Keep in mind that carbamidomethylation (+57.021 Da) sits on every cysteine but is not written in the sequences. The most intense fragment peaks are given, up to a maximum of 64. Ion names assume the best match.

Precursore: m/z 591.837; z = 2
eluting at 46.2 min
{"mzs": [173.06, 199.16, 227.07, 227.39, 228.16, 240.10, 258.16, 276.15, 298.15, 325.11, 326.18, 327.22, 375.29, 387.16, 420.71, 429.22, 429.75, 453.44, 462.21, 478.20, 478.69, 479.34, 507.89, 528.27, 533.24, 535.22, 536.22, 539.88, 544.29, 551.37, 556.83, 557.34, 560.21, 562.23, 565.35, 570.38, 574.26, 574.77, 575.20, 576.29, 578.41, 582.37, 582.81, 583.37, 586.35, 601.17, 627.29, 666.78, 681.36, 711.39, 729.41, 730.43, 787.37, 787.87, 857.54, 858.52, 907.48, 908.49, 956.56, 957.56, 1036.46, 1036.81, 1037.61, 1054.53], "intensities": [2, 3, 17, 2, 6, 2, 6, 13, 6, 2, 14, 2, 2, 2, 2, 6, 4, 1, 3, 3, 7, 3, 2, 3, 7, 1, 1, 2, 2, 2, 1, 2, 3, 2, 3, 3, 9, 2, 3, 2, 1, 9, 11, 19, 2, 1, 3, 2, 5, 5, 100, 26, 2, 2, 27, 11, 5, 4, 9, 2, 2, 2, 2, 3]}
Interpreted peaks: 276.15: y2 +EK; 462.21: y4 +GE; 729.41: y7 +PVA; 857.54: y8 +K; 429.22: y8++; 956.56: y9 +V; 478.69: y9++; 528.27: y10++ +V; 227.07: b2 +[Formyl]-VV; 326.18: b3 +V; 551.37: b5 +KP; 907.48: b9; 1036.46: b10 +E; 711.39: y7-H2O; 199.16: a2; 298.15: a3; 582.81: prec-H2O++; 730.43: y7 isotope; 858.52: y8 isotope; 908.49: b9 isotope; 957.56: y9 isotope
Peptide matches: {"[Formyl]-VVVKPVAGEEK": "fairly high, 90%"}
PTMs: formylation on the N-terminus | Bond coverage: 8 of 10 | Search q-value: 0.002 | From protein: V-type proton ATPase subunit E (AB1Y20_000141, A0AB34K799) | Taxon: Prymnesium parvum | Measured neutral mass: 1181.659 Da | Order not fixed by the main ion series: V6-A7, G8-E9

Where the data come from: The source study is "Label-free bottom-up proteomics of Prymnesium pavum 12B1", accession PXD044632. Sampled organism(s): Prymnesium parvum. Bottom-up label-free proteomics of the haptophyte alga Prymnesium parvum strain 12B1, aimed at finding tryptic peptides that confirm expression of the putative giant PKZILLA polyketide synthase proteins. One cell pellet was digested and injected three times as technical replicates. Digestion of the proteins employed trypsin. Fragmentation was carried out by CID, with Orbitrap Fusion as the instrument. Fragment masses are of low resolution, good to about 0.5 m/z.